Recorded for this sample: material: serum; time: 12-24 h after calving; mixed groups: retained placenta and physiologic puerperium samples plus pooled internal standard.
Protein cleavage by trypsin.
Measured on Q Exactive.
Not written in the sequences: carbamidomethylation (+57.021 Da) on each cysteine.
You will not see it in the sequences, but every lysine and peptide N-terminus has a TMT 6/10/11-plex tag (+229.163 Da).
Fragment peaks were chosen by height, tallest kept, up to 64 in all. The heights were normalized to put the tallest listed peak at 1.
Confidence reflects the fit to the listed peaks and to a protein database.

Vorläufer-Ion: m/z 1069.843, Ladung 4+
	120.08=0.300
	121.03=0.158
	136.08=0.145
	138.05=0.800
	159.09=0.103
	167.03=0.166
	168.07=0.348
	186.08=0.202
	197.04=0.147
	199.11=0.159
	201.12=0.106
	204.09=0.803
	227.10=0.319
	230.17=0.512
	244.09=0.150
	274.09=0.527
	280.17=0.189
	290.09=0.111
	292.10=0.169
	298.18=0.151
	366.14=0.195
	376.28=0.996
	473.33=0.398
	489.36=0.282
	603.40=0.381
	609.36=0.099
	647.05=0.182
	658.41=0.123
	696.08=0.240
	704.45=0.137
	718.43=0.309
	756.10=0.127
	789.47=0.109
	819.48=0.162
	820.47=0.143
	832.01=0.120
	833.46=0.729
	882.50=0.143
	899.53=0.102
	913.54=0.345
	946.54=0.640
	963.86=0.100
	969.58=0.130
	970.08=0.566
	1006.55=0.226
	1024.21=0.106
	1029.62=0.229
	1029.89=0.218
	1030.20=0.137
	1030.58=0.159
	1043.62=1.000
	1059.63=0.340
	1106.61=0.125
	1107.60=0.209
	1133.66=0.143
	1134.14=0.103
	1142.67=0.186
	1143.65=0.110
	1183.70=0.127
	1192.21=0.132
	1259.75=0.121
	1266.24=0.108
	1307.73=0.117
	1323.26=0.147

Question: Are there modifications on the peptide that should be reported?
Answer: No, none to report.

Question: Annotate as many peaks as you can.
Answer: 376.28 = y1 +K | 489.36 = y2 +I | 603.40 = y3 +N | 718.43 = y4 +D | 833.46 = y5 +D | 946.54 = y6 +L | 1059.63 = y7 +L | 1259.75 = y9 +SL | 832.01 = b8 2+ | 913.54 = b9 2+ +Y | 609.36 = b9 3+ | 970.08 = b10 2+ +L | 647.05 = b10 3+ | 1043.62 = b11 2+ +F | 696.08 = b11 3+ | 1142.67 = b13 2+ +PT | 1192.21 = b14 2+ +V | 1323.26 = b16 2+ +FD | 882.50 = b16 3+ | 1006.55 = b19 3+ +ENE | 1133.66 = b13-H2O 2+ | 1134.14 = b13-NH3 2+ | 199.11 = int PT | 201.12 = int TV | 244.09 = int EN | 280.17 = int PTV-H2O | 298.18 = int PTV | 120.08 = immonium F | 136.08 = immonium Y | 230.17 = intact tag

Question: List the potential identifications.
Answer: {"LKDVDKEFYLFPTVFDENESLLLDDNIK": "99%"}

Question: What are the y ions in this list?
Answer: y1, y2, y3, y4, y5, y6, y7 and y9.

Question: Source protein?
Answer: ferroxidase (CP, A0A3Q1NJB1), residues 566 to 593.